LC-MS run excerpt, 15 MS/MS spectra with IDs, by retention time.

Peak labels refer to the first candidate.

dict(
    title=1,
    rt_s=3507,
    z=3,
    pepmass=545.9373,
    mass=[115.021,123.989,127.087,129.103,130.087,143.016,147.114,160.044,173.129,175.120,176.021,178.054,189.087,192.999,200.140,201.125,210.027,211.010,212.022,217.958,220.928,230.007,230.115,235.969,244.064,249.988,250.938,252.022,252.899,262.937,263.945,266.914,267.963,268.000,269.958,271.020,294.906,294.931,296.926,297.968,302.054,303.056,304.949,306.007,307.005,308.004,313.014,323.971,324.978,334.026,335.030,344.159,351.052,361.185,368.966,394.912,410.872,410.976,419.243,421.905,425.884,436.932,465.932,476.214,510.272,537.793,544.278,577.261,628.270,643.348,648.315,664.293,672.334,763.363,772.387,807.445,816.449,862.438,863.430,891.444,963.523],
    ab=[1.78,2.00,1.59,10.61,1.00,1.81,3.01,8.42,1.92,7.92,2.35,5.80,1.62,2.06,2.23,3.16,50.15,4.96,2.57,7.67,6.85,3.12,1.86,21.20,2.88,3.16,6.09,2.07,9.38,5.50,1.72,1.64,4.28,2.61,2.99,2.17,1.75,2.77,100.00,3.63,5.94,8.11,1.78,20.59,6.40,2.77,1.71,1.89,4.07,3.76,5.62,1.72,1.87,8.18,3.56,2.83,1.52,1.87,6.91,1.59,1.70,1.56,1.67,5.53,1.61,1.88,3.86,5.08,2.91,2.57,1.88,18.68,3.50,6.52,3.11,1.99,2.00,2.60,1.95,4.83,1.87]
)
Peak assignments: 175.120 is y1, 361.185 is y3, 476.214 is y4, 577.261 is y5, 664.293 is y6, 763.363 is y7, 862.438 is y8, 201.125 is b2, 544.278 is b5, 643.348 is b6, 772.387 is b7, 344.159 is y3-NH3, 173.129 is a2
Candidate sequences:
* VTTQNVEVVSTDADR isolated at M+2: good

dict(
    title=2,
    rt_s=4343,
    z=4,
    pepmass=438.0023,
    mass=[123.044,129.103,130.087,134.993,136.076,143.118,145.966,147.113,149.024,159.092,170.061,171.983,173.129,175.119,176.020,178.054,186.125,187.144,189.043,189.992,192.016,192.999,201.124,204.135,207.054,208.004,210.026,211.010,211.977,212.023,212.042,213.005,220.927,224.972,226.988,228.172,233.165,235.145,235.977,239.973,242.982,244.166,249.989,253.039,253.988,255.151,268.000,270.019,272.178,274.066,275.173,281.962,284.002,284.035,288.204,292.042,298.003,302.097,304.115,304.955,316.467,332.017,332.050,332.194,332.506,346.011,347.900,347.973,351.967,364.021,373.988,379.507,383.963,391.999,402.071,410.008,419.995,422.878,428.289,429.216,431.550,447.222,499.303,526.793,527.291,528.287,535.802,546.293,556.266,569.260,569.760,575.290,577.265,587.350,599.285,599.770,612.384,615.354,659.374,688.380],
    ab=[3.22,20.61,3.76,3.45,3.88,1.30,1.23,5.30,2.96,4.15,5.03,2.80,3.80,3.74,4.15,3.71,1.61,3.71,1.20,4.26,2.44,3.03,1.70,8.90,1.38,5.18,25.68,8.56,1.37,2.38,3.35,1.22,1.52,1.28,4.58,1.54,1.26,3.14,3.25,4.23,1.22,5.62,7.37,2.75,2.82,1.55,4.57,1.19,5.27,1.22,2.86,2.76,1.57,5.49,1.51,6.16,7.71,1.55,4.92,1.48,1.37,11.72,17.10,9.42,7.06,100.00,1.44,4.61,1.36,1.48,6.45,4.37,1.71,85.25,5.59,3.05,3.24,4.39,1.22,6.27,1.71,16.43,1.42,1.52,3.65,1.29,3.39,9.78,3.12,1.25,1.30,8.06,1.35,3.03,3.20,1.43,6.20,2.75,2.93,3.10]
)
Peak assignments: 147.113 is y1, 204.135 is y2, 275.173 is y3, 332.194 is y4, 447.222 is y5, 546.293 is y6, 659.374 is y7, 228.172 is b2, 428.289 is b4, 129.103 is y1-H2O, 130.087 is y1-NH3, 186.125 is y2-H2O, 535.802 is b10-H2O++
Candidate sequences:
* KVSISKENTTIVDGAGK isolated at M+2: good

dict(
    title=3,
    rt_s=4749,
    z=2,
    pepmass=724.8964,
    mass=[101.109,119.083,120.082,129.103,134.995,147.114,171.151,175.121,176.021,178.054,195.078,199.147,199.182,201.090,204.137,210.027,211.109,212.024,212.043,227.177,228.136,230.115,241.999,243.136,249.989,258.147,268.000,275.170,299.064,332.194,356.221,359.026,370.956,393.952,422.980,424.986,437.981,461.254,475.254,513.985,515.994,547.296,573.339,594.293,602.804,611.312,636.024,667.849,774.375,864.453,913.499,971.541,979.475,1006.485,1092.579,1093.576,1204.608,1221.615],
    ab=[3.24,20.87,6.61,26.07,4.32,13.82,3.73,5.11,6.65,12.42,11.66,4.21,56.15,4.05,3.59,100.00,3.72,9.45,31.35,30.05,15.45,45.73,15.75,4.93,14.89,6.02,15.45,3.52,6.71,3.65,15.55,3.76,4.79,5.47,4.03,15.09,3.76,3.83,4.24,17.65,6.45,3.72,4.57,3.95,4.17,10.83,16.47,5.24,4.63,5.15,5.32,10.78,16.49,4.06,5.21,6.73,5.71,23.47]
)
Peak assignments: 147.114 is y1, 275.170 is y2, 475.254 is y4, 864.453 is y7, 979.475 is y8, 1092.579 is y9, 1221.615 is y10, 611.312 is y10++, 667.849 is y11++, 227.177 is b2, 356.221 is b3, 129.103 is y1-H2O, 258.147 is y2-NH3, 1204.608 is y10-NH3, 602.804 is y10-NH3++, 199.182 is a2, 461.254 is FNKA internal, 101.109 is K immonium, 120.082 is F immonium, 1093.576 is y9 isotope
Candidate sequences:
* IIELDFNKAEQK isolated at M+1: firm

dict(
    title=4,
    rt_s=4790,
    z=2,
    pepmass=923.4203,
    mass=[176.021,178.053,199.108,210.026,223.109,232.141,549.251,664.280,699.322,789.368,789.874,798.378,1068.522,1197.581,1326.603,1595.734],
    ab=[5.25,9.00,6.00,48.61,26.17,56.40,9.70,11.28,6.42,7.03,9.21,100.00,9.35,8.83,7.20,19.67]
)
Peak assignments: 232.141 is y2, 549.251 is y5, 664.280 is y6, 1068.522 is y9, 1197.581 is y10, 1326.603 is y11, 699.322 is y12++, 1595.734 is y14, 798.378 is y14++, 789.368 is y14-H2O++, 789.874 is y14-NH3++, 223.109 is a2, 199.108 is PT internal
Candidate sequences:
* SYPTAEEYKLDMAN[Deamidated]GR: good

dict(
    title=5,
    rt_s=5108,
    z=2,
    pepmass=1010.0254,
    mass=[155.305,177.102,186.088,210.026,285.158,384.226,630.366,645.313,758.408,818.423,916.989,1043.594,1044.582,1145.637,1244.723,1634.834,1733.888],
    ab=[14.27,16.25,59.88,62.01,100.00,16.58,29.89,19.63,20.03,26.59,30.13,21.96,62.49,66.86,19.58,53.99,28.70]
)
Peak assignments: 630.366 is y6, 1043.594 is y10, 186.088 is b2, 285.158 is b3, 384.226 is b4, 645.313 is b6
Candidate sequences:
* NAVVTC[Carbamidomethyl]EVTGIKDGGLEVR isolated at M+2: good

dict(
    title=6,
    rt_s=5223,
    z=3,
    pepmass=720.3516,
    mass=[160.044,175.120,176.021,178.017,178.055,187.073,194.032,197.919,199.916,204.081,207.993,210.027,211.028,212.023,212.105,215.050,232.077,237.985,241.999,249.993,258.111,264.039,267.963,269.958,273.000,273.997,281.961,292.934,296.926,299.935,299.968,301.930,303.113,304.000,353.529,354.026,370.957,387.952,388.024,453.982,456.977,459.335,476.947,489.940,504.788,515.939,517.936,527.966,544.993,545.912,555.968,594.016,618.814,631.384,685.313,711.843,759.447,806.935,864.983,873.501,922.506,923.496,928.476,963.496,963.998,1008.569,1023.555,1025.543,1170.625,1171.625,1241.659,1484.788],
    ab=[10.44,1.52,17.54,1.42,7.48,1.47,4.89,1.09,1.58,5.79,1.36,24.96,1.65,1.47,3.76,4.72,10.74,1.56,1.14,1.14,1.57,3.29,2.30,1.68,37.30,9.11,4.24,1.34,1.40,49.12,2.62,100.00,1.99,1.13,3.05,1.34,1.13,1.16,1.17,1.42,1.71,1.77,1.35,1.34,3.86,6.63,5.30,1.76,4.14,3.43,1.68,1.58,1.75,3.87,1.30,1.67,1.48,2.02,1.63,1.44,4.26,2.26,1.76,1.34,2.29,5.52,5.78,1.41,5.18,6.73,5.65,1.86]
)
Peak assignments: 459.335 is y4, 631.384 is y6, 759.447 is y7, 922.506 is y8, 1023.555 is y9, 1170.625 is y10, 1241.659 is y11, 963.496 is y18++, 232.077 is b2, 303.113 is b3, 204.081 is a2, 963.998 is y18++ isotope, 1171.625 is y10 isotope
Candidate sequences:
* AC[Carbamidomethyl]ADQGAELAFTYQGDALKK isolated at M+2: good

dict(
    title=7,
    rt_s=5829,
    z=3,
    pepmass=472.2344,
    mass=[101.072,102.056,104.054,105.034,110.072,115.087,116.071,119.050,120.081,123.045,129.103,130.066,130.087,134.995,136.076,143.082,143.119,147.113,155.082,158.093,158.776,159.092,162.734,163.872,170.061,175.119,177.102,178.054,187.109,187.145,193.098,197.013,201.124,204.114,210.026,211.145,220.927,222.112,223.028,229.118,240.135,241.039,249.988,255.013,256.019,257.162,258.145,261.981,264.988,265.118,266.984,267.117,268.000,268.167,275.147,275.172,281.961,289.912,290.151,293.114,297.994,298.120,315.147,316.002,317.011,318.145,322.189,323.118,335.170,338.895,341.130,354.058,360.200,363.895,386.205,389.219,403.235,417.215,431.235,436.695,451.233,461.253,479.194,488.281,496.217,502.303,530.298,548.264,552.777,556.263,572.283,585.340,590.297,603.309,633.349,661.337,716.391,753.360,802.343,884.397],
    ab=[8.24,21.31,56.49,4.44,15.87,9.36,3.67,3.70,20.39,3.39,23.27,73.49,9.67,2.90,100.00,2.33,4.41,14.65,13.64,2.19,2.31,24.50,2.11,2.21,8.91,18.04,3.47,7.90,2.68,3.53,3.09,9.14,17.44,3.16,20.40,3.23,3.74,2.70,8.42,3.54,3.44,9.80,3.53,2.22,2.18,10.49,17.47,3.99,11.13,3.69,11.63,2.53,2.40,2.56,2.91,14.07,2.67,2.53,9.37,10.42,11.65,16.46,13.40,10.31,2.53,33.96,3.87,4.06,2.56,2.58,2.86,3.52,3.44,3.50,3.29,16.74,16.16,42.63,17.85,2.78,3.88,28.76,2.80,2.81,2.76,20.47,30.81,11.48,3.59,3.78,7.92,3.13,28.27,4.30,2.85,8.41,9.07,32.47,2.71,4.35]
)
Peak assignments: 147.113 is y1, 275.172 is y2, 461.253 is y3, 590.297 is y4, 753.360 is y5, 884.397 is y6, 211.145 is b2, 268.167 is b3, 431.235 is b4, 530.298 is b5, 661.337 is b6, 129.103 is y1-H2O, 130.087 is y1-NH3, 257.162 is y2-H2O, 258.145 is y2-NH3, 572.283 is y4-H2O, 403.235 is a4, 502.303 is a5, 633.349 is a6, 318.145 is PGY internal, 417.215 is PGYV internal, 479.194 is YEW internal, 101.072 is Q immonium, 102.056 is E immonium, 104.054 is M immonium, 136.076 is Y immonium, 159.092 is W immonium
Candidate sequences:
* LPGYVMYEWQK isolated at M+1: firm

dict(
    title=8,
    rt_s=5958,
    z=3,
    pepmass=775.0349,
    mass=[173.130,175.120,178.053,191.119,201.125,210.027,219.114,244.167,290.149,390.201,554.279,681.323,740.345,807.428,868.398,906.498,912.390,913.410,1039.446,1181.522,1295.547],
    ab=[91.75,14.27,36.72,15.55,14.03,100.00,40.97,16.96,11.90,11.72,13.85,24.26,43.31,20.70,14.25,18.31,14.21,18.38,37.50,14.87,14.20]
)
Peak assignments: 390.201 is y3, 681.323 is y6, 1039.446 is y9, 201.125 is b2, 807.428 is b7, 906.498 is b8, 173.130 is a2
Candidate sequences:
* SLYSDKLVTFEDDQGAYDQK isolated at M+1: good

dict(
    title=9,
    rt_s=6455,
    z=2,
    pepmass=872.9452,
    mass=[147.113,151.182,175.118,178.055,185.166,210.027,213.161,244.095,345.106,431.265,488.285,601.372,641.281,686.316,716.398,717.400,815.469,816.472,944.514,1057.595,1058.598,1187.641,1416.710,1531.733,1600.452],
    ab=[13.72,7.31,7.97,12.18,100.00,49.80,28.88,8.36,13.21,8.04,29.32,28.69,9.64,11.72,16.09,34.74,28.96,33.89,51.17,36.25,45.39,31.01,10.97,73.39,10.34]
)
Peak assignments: 147.113 is y1, 431.265 is y4, 488.285 is y5, 601.372 is y6, 716.398 is y7, 815.469 is y8, 944.514 is y9, 1057.595 is y10, 213.161 is b2, 185.166 is a2, 244.095 is NE internal, 345.106 is DDN internal, 717.400 is y7 isotope, 816.472 is y8 isotope, 1058.598 is y10 isotope
Candidate sequences:
* VIDDNELEVDLGNGLK isolated at M+2: good
* VIDDN[Deamidated]ELEVDLGNGLK isolated at M+1: speculative
Either deamidation, or the instrument picked a heavier isotope.

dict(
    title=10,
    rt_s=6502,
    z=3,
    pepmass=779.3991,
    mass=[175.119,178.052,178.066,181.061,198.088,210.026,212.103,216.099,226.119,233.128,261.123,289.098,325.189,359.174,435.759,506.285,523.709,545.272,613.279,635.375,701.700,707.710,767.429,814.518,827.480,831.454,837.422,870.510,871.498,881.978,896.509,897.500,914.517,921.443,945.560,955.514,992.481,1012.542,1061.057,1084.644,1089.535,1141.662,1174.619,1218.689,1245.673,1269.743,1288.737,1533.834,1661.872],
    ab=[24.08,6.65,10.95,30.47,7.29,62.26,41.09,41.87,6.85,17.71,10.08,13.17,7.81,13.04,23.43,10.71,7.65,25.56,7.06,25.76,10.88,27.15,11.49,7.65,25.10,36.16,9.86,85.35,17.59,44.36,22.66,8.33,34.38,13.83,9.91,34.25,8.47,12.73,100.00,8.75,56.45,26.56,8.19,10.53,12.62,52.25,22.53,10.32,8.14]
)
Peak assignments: 921.443 is y8, 992.481 is y9, 1089.535 is y10, 545.272 is y10++, 827.480 is b7, 914.517 is b8, 506.285 is b9++, 1245.673 is b11, 837.422 is b15++, 896.509 is b8-H2O, 897.500 is b8-NH3
Candidate sequences:
* FVRPVLDSPYAPAEMQDLSAK isolated at M+2: good

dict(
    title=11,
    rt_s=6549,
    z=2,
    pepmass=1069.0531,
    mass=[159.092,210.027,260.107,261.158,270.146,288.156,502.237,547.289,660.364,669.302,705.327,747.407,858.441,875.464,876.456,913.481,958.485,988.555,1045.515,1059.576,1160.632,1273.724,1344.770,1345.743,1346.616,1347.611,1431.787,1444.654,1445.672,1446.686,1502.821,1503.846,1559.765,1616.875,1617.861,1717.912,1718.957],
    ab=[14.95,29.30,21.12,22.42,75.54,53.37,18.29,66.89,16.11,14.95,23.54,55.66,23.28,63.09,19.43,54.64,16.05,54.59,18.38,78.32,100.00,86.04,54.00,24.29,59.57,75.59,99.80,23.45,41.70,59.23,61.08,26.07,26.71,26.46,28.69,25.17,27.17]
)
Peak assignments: 261.158 is y2, 547.289 is y5, 660.364 is y6, 747.407 is y7, 875.464 is y8, 988.555 is y9, 1059.576 is y10, 1160.632 is y11, 1273.724 is y12, 1344.770 is y13, 1431.787 is y14, 1502.821 is y15, 1616.875 is y16, 1717.912 is y17, 288.156 is b3, 705.327 is b7, 858.441 is y8-NH3, 270.146 is b3-H2O, 502.237 is b5-H2O, 958.485 is b10-H2O
Candidate sequences:
* SSIMTNASALTALQSLNATNK isolated at M+1: firm

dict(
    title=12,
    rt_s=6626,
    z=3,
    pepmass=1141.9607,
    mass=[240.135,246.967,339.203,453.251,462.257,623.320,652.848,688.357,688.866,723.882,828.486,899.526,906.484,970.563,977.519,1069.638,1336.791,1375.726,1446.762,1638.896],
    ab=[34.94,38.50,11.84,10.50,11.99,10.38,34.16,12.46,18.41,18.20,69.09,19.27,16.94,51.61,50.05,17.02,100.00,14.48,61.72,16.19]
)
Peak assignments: 462.257 is y4, 828.486 is y8, 899.526 is y9, 970.563 is y10, 1069.638 is y11, 1336.791 is y14, 1638.896 is y17, 906.484 is b9, 977.519 is b10, 652.848 is b13++, 1375.726 is b14, 688.357 is b14++, 1446.762 is b15, 723.882 is b15++, 240.135 is AAP internal, 339.203 is VAAP internal, 453.251 is PAAVN internal
Candidate sequences:
* QTQAVHAVAAPVMAAPAAVNSTPVAVAAPAVVDISK isolated at M+1: good

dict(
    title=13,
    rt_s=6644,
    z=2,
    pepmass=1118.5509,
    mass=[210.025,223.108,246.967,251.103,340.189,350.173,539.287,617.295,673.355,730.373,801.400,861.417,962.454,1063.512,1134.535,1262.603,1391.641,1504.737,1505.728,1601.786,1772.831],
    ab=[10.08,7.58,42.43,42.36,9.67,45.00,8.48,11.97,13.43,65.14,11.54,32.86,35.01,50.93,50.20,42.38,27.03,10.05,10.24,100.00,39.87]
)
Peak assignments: 673.355 is y6, 730.373 is y7, 861.417 is y8, 962.454 is y9, 1063.512 is y10, 1134.535 is y11, 1262.603 is y12, 1391.641 is y13, 1504.737 is y14, 1601.786 is y15, 801.400 is y15++, 1772.831 is y17, 251.103 is b2, 350.173 is b3, 1505.728 is b14, 617.295 is b6-NH3, 223.108 is a2, 340.189 is PLE internal, 539.287 is PLEQA internal
Candidate sequences:
* SYVLGNPLEQATTMGPMAQAR isolated at M+1: firm

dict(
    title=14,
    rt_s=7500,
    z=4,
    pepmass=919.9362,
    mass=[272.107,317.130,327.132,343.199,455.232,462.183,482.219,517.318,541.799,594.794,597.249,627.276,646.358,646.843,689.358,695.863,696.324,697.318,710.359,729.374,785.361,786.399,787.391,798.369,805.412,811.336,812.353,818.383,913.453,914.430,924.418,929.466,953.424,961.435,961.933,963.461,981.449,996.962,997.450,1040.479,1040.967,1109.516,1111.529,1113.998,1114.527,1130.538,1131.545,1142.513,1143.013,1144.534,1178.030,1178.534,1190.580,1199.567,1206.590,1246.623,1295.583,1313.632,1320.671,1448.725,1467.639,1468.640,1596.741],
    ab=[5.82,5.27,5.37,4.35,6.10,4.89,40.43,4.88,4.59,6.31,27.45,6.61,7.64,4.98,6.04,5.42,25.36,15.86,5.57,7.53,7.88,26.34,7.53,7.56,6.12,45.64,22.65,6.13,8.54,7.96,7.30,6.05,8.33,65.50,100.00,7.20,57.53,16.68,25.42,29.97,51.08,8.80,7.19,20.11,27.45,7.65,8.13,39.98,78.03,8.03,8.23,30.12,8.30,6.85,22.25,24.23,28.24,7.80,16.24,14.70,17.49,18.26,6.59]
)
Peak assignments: 482.219 is y3, 597.249 is y4, 696.324 is y5, 811.336 is y6, 924.418 is y7, 981.449 is y8, 1109.516 is y9, 1295.583 is y10, 1467.639 is y12, 798.369 is y13++, 961.435 is y16++, 996.962 is y17++, 1040.479 is y18++, 1113.998 is y19++, 1142.513 is y20++, 1178.030 is y21++, 517.318 is b5, 805.412 is b7, 1206.590 is b12, 695.863 is b14++, 1596.741 is b31++, 787.391 is b7-H2O, 1131.545 is b11-H2O, 594.794 is b12-H2O++, 317.130 is C[Carbamidomethyl]GV internal, 327.132 is PND internal, 343.199 is TGLA internal, 627.276 is PNDKGD internal, 961.933 is y16++ isotope, 1143.013 is y20++ isotope, 1178.534 is y21++ isotope, 1468.640 is y12 isotope
Candidate sequences:
* AKGFLQC[Carbamidomethyl]GVSTGLAGFSAPNDKGDWQGLDVDFC[Carbamidomethyl]R isolated at M+3: good
* AKGFLQ[Deamidated]C[Carbamidomethyl]GVSTGLAGFSAPNDKGDWQGLDVDFC[Carbamidomethyl]R isolated at M+2: speculative
Either deamidation, or the instrument picked a heavier isotope.

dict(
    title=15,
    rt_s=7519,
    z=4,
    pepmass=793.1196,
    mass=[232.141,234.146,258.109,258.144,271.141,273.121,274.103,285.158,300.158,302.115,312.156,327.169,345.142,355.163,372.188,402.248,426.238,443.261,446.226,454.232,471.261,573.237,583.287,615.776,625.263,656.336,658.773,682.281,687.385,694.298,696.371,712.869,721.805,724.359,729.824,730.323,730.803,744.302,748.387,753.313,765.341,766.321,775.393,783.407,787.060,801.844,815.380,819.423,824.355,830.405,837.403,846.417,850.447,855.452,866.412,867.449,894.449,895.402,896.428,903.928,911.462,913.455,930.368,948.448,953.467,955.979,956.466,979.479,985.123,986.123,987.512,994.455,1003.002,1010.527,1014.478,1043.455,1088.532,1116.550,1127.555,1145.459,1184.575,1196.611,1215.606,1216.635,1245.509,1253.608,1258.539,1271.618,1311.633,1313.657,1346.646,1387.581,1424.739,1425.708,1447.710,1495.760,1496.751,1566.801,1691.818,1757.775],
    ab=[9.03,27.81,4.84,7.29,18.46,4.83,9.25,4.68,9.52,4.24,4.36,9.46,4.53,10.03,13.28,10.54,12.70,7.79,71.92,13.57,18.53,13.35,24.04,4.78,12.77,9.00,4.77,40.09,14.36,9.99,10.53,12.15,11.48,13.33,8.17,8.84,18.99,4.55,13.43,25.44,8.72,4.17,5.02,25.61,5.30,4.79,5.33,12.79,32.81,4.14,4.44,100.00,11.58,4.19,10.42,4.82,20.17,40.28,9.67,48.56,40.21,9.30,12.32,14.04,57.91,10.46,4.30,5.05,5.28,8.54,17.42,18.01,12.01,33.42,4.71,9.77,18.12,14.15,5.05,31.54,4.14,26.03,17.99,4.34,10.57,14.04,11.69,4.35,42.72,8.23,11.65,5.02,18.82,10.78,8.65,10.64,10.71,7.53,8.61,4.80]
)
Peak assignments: 234.146 is y2, 446.226 is y4, 583.287 is y5, 696.371 is y6, 783.407 is y7, 911.462 is y8, 1010.527 is y9, 1196.611 is y10, 1311.633 is y11, 1424.739 is y12, 712.869 is y12++, 1495.760 is y13, 748.387 is y13++, 1566.801 is y14, 819.423 is y15++, 955.979 is y18++, 1184.575 is y23++, 985.123 is y28+++, 273.121 is b3, 1145.459 is b11, 573.237 is b11++, 1258.539 is b12, 730.803 is b14++, 766.321 is b15++, 801.844 is b16++, 775.393 is y14-NH3++, 721.805 is b14-H2O++, 258.109 is DAA internal, 274.103 is SDA internal, 285.158 is AAAA internal, 300.158 is GEL internal, 302.115 is DW internal, 345.142 is GTGE internal, 1496.751 is y13 isotope
Candidate sequences:
* SQGEFDHGTGELSDAAAALDWVQSLHPDSK isolated at M+1: firm

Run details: Digestion enzyme: trypsin. Spectra were acquired on Q Exactive.